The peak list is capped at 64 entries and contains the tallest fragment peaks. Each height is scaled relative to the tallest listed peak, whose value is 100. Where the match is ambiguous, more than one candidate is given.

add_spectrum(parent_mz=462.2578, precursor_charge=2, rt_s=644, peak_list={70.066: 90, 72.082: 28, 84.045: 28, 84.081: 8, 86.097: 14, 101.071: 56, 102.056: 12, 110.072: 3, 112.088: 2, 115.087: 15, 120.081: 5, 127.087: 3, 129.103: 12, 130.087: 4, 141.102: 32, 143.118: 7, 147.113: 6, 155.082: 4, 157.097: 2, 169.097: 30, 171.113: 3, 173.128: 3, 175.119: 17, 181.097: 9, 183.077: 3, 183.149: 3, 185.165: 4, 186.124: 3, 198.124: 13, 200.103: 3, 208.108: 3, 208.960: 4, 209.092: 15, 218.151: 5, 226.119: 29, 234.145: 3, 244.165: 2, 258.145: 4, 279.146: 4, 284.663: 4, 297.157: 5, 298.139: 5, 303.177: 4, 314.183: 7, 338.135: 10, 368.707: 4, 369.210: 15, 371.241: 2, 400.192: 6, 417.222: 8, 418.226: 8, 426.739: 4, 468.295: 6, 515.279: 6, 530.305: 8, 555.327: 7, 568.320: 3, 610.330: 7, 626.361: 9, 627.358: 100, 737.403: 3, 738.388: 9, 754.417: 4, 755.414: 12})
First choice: APQPLNQR
Chance of being right: 99%
Elemental formula: C39H66N14O12 | Precursor error: +2.8 ppm | Intensity explained: 66% | Bond coverage: 7 of 7 | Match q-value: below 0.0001 | Organism: Felis catus | Precursor neutral mass: 922.501 Da | Order not fixed by the main ion series: none
Assigned peaks:
  627.358 y5
  70.066 immonium P
  101.071 immonium Q
  141.102 a2
  169.097 b2
  226.119 internal PQ
  84.045 immonium Q-NH3
  175.119 y1
  86.097 immonium L/I
  198.124 internal PQ-CO
  755.414 y6
  738.388 y6-NH3
  530.305 y4
  418.226 y7-NH3++
  417.222 y3
  314.183 y5++
  610.330 y5-NH3
  400.192 y3-NH3
  297.157 b3
  279.146 b3-H2O
  426.739 y7++
  303.177 y2
  112.088 immonium R-NH3

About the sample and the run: The origin of the sample is Felis catus. Resource study building a PeptideAtlas of the domestic cat proteome from immortalized feline cell lines, several tissues and serum using DDA proteomics. Tissues come from a single healthy cat, acquired as technical replicate runs; the aim is identification coverage, not comparison between groups. Conditions of this sample: material: brain tissue; health: healthy. enzyme=trypsin. Tandem mass spectra were obtained on Q Exactive HF by means of HCD fragmentation.